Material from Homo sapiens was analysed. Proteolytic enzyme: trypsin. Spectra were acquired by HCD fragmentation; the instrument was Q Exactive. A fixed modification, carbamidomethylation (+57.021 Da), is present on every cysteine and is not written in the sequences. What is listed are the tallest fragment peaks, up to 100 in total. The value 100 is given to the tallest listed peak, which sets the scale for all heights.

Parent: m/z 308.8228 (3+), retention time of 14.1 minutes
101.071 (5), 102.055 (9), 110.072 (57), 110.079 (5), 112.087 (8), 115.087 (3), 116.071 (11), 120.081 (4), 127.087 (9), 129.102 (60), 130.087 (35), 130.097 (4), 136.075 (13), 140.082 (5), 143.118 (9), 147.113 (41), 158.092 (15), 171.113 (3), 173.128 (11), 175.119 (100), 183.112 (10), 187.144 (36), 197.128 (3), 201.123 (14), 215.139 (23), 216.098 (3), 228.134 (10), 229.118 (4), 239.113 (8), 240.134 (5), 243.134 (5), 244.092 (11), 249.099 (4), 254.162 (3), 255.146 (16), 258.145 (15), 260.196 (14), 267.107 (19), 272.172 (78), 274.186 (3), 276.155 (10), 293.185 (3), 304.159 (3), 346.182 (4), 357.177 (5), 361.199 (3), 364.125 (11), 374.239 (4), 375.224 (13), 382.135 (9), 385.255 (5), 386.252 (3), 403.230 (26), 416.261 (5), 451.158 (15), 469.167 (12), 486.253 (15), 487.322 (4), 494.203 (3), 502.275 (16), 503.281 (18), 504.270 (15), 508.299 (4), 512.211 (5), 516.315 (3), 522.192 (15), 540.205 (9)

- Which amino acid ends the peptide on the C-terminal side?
  Residue: arginine (R).

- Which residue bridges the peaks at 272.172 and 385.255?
  The peaks are 113.083 apart, matching leucine or isoleucine (L/I) with residue mass 113.084.

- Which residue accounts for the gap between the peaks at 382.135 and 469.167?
  Here the gap is 87.032, a match for serine (S) with its residue mass of 87.032.

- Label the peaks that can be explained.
    175.119 y1 +R
  272.172 y2 +P
  385.255 y3 +I
  267.107 b2 +HE
  382.135 b3 +D
  469.167 b4 +S
  540.205 b5 +A
  158.092 y1-17
  254.162 y2-18
  255.146 y2-17
  249.099 b2-18
  364.125 b3-18
  451.158 b4-18
  522.192 b5-18
  239.113 a2
  512.211 a5
  102.055 imm E
  110.072 imm H
  112.087 imm R-17

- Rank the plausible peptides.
  HEDSAIPR
Estimated probability: 0.99
Alternatives: none